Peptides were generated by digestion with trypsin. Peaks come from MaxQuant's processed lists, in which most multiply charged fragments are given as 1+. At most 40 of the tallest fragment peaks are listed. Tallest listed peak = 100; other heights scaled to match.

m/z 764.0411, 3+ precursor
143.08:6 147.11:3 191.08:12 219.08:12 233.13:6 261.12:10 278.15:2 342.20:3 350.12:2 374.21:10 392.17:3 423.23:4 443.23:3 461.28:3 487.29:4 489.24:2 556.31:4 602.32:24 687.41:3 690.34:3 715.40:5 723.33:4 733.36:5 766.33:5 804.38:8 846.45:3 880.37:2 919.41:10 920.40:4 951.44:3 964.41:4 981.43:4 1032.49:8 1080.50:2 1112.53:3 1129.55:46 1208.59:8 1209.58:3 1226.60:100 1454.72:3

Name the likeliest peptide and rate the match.
1) SMMPYLLDLPPLDNNDNTVK [0.99]

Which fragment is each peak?
147.11 -> y1, 191.08 -> a2, 219.08 -> b2, 233.13 -> int PY-CO, 261.12 -> int PY, 342.20 -> int LLD, 350.12 -> b3, 374.21 -> int PYL, 392.17 -> int MPY, 423.23 -> int DLPP, 461.28 -> y4, 487.29 -> int PYLL, 602.32 -> int PYLLD, 690.34 -> y6, 723.33 -> b6, 804.38 -> y7, 919.41 -> y8, 951.44 -> b8, 1032.49 -> y9, 1112.53 -> y10-NH3, 1129.55 -> y10, 1208.59 -> y11-H2O, 1209.58 -> y11-NH3, 1226.60 -> y11, 1454.72 -> y13

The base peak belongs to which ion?
mz=1226.60; ion=y11; description=the last 11 residues (PPLDNNDNTVK), charge 1+

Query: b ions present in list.
b2, b3, b6 and b8.

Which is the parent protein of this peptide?
ATPase family AAA domain-containing protein 3A homolog (LOC113495539, A0A7E5VP72, Trichoplusia ni), residues 579 to 598.